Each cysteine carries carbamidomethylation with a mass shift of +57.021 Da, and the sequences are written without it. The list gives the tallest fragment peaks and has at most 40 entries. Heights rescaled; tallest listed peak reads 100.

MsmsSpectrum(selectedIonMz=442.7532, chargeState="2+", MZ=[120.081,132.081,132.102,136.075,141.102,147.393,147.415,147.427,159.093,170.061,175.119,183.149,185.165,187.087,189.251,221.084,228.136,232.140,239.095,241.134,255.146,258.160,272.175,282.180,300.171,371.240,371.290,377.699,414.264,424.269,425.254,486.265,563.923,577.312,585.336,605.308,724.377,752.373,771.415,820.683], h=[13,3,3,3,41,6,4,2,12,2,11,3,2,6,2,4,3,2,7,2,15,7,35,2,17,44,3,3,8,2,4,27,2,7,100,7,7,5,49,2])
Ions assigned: y1 (175.12), y2 (272.18), y3 (371.24), y4 (486.27), y5 (585.34), y6 (771.42), b2 (300.17), y2-17 (255.15), y6-17^2 (377.70), immonium W (159.09)
Best hit: IWVDVPR - confident
Formula: C42H65N11O10 | Calculated monoisotopic mass: 883.4916 Da | Bond coverage: 6 of 6 | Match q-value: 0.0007 | Measured neutral mass: 883.492 Da

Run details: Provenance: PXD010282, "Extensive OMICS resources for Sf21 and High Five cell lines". Organisms in this study: Spodoptera frugiperda and Trichoplusia ni. Experimental condition: strain: High Five; material: cells; extract: tryptic peptides, high pH reversed-phase prefractionated; method: MaxQuant Andromeda peak list, HCD FTMS. Peptides were generated by digestion with trypsin. Fragment m/z values are singly charged equivalents where a charge could be assigned, and as recorded otherwise.